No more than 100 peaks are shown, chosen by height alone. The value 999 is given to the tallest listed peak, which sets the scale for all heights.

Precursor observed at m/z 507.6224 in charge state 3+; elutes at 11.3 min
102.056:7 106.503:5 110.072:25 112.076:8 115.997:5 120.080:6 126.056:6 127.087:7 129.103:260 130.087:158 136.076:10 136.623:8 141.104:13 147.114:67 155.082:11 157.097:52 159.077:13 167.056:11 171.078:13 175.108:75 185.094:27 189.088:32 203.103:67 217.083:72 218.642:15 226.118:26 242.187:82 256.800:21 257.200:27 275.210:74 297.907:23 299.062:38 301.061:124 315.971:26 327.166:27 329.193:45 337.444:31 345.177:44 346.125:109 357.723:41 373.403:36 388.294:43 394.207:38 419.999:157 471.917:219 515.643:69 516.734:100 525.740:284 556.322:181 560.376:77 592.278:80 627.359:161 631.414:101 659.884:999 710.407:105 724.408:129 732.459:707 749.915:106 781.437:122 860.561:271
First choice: TTSEELKTATALKK [99%]
Chemical formula: C65H117N17O24 | Theoretical neutral mass: 1519.8457 Da | Bond coverage: 9 of 13 | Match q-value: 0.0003 | Neutral mass: 1519.845 Da | Order not fixed by the main ion series: S3-L6, T10-A11
Peak assignments:
ion	m/z
immonium E	102.056
y1-H2O	129.103
y1-NH3	130.087
y1	147.114
internal TS-H2O	171.078
a2	175.108
b2-H2O	185.094
internal TS	189.088
b2	203.103
internal SE	217.083
internal LK	242.187
y2-H2O	257.200
y2	275.210
internal TATA	345.177
internal SEE	346.125
y7-H2O 2+	357.723
y3	388.294
y5	560.376
y6	631.414
y12 2+	659.884
y13 2+	710.407
y7	732.459
y8	860.561

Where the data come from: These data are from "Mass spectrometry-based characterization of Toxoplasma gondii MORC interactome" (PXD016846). The study's record names Toxoplasma gondii RH and Toxoplasma gondii PRU. The peptides result from digestion with trypsin.